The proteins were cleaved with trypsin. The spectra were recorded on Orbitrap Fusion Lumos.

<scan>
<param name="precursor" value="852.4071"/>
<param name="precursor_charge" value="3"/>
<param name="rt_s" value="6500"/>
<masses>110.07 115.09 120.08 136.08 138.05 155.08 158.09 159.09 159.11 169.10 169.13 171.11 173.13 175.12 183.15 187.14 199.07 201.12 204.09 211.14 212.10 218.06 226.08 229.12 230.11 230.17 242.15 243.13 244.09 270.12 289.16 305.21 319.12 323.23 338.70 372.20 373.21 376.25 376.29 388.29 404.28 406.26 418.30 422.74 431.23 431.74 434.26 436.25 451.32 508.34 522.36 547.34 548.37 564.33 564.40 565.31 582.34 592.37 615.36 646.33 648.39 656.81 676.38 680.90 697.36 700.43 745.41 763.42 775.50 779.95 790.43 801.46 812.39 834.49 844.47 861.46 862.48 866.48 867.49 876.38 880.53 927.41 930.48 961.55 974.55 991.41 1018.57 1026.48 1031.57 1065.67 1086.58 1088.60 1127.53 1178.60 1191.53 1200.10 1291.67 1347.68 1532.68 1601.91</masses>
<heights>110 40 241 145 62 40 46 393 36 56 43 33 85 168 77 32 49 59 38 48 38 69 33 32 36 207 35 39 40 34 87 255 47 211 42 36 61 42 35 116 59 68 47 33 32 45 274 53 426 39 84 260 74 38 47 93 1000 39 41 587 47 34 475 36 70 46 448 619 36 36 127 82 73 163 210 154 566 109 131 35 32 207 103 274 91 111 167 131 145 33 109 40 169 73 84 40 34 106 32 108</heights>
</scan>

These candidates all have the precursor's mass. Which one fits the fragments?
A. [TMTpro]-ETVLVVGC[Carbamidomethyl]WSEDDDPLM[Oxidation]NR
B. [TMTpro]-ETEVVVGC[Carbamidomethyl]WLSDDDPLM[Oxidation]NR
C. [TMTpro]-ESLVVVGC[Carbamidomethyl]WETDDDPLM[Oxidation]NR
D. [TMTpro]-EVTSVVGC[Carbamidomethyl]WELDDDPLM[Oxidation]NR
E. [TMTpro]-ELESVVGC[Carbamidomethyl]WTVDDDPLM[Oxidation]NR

Choose E, [TMTpro]-ELESVVGC[Carbamidomethyl]WTVDDDPLM[Oxidation]NR. Matching b and y ions: 6 for A, 12 for B, 6 for C, 6 for D and 14 for E.

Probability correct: 99%
Peak assignments: 158.09 y1-17; 159.09 imm W; 173.13 internal-TV-28; 175.12 y1; 183.15 internal-PL-28; 201.12 internal-TV; 211.14 internal-PL; 218.06 internal-GC[Carbamidomethyl]; 243.13 internal-LE; 289.16 y2; 305.21 tag ion; 372.20 y3-64; 406.26 a1; 434.26 b1; 547.34 b2; 582.34 y5-64; 646.33 y5; 648.39 a3; 676.38 b3; 697.36 y6-64; 745.41 b4-18; 763.42 b4; 812.39 y7-64; 834.49 a5; 844.47 b5-18; 862.48 b5; 876.38 y7; 927.41 y8-64; 961.55 b6; 991.41 y8; 1018.57 b7; 1026.48 y9-64; 1127.53 y10-64; 1178.60 b8; 1191.53 y10